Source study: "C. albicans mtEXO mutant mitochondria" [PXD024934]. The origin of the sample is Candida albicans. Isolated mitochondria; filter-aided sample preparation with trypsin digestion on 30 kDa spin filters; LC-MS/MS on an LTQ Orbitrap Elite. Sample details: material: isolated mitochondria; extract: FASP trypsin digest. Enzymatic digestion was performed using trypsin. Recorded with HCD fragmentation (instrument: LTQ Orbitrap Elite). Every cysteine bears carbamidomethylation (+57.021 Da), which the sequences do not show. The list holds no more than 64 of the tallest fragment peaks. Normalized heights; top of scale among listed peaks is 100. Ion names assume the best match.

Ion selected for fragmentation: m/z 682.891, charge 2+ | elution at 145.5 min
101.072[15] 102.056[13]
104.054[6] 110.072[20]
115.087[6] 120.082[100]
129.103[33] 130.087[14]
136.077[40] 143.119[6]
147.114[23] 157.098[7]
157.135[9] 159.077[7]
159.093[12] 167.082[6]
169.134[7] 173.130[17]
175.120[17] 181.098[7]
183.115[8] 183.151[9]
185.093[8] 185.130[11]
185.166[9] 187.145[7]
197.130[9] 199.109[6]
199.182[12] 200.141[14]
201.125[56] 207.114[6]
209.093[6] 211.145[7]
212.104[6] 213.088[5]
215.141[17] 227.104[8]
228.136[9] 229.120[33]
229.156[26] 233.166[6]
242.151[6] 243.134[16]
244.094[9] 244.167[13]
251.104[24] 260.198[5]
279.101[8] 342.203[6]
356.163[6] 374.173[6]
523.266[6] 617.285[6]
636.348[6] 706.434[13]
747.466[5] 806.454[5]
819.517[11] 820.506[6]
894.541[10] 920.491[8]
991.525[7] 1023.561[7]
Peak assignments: 147.114 -> y1+; 260.198 -> y2+; 747.466 -> y7+; 894.541 -> y8+; 229.120 -> b2+; 342.203 -> b3+; 129.103 -> y1-H2O+; 130.087 -> y1-NH3+; 201.125 -> a2+; 102.056 -> Imm-E; 120.082 -> Imm-F
Proposed peptides: {"DILEFTTATILK": "high, 99%"}
Formula: C63H105N13O20; Backbone bonds with an ion: 6 of 11; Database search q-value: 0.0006; Source protein: mRNA-binding protein (CAALFM_C701030CA, A0A1D8PQQ7); Measured neutral mass: 1363.767 Da